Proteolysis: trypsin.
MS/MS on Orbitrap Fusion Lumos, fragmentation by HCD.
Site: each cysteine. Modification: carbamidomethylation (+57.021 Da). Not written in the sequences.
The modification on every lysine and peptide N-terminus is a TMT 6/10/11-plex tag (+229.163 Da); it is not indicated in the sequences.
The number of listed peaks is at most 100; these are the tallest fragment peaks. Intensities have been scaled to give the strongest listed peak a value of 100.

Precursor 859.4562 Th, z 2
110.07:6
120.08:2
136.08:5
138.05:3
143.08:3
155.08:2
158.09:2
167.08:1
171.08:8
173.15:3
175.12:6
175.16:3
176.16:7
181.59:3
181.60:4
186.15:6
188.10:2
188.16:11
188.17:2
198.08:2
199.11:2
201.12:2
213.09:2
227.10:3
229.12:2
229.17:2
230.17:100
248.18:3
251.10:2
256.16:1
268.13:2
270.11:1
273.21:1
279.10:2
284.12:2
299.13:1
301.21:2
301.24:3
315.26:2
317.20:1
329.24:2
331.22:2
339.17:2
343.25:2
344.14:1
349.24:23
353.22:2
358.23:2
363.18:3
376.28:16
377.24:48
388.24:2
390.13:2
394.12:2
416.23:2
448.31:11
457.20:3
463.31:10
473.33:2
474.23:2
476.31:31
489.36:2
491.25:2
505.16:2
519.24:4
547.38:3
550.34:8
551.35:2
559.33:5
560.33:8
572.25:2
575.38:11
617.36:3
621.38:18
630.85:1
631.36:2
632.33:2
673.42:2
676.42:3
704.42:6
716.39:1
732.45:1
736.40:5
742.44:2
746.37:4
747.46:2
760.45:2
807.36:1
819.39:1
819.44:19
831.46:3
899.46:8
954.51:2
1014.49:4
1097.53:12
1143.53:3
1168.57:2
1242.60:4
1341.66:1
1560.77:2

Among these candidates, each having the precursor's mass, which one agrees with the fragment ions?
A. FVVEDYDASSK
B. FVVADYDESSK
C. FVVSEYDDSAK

FVVEDYDASSK, option A.

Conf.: 99%
Annotation:
230.17	tag ion
377.24	b1
476.31	b2
349.24	a1
819.44	b5
621.38	y4
376.28	y1
1097.53	b7
575.38	b3
448.31	a2
463.31	y2
550.34	y3
899.46	y6
704.42	b4
136.08	imm(Y)
736.40	y5
1014.49	y7
1242.60	y9
547.38	a3
1143.53	y8
676.42	a4
120.08	imm(F)
279.10	internal DY
229.12	internal VE
1168.57	b8
394.12	internal DYD
251.10	internal DY-28
201.12	internal VE-28
1341.66	y10
344.14	internal VED